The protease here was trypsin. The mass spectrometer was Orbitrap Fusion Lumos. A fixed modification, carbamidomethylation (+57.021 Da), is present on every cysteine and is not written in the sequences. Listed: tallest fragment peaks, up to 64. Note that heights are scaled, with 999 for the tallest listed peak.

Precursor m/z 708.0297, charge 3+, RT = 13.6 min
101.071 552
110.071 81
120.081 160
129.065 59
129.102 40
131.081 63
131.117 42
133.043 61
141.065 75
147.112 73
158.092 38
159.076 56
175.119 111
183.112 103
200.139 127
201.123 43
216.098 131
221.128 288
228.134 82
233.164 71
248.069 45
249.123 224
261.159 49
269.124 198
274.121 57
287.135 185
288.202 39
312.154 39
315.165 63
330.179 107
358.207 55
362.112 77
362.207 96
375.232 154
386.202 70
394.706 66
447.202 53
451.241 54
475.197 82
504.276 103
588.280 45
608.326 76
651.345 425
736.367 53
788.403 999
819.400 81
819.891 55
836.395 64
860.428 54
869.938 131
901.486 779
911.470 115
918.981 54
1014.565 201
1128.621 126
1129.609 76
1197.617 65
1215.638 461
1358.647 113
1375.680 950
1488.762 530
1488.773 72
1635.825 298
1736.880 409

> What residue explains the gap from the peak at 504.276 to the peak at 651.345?
Gap: 147.069 | Match: phenylalanine (F) | Residue mass: 147.068

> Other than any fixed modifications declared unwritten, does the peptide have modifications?
None to report.

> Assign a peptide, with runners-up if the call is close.
ASQVTFLCSNIIHFESLR [99%]

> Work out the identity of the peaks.
788.403: y6, 1375.680: y11, 901.486: y7, 101.071: imm. Q, 1488.762: y12, 1215.638: y10, 651.345: y5, 1736.880: y14, 1635.825: y13, 221.128: int. TF-CO, 249.123: int. TF, 1014.565: y8, 269.124: b3-H2O, 287.135: b3, 120.081: imm. F, 375.232: y3, 216.098: int. SQ, 200.139: int. QV-CO, 1128.621: y9, 1358.647: y11-NH3, 175.119: y1, 504.276: y4, 183.112: int. VT-H2O, 362.207: int. TFL, 228.134: int. QV, 475.197: int. LCSN, 110.071: imm. H, 362.112: int. CSN, 608.326: y10++, 141.065: b2-H2O, 233.164: int. FL-CO, 386.202: b4, 394.706: y6++, 1197.617: y10-H2O, 315.165: int. SQV, 131.081: a2, 133.043: imm. C(cam), 274.121: int. LC, 159.076: b2, 358.207: y3-NH3, 451.241: y7++, 860.428: y14-NH3++, 736.367: b13++, 261.159: int. FL, 248.069: int. CS, 201.123: int. VT, 288.202: y2, 158.092: y1-NH3

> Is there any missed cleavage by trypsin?
Missed cleavages: none.